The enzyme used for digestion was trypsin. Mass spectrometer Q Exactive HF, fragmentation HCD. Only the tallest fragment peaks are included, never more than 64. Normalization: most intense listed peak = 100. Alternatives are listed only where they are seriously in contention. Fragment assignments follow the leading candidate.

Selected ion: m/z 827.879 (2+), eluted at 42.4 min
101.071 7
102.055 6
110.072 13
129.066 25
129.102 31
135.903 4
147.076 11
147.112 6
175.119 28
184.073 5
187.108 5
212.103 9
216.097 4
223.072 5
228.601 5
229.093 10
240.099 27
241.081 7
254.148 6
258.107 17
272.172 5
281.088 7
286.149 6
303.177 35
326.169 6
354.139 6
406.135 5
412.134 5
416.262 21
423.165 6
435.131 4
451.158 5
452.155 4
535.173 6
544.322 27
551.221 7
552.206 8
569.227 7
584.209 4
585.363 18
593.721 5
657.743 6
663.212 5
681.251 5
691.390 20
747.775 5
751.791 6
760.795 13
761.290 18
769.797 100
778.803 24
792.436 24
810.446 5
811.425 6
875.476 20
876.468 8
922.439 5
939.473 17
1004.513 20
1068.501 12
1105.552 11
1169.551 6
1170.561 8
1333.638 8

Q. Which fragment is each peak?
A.
* 175.119 = y1 +R
* 303.177 = y2 +Q
* 416.262 = y3 +I
* 544.322 = y4 +Q
* 691.390 = y5 +F
* 792.436 = y6 +T
* 939.473 = y7 +M[+15.9949]
* 1169.551 = y9 +TE
* 258.107 = b2 +EQ
* 286.149 = y2-NH3
* 875.476 = y7-CH4SO
* 922.439 = y7-NH3
* 1004.513 = y8-CH4SO
* 240.099 = b2-H2O
* 241.081 = b2-NH3
* 354.139 = b3-H2O
* 569.227 = b5-H2O
* 102.055 = a1
* 101.071 = imm Q
* 1170.561 = y9 13C

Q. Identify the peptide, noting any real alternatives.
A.
- EQNNTEM[+15.9949]TFQIQR - very high, 99%

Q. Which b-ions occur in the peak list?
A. b2.

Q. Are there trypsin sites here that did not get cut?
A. Missed sites: 0.

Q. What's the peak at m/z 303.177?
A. That's y2 at m/z 303.177, in other words the last 2 residues (QR), charge 1+.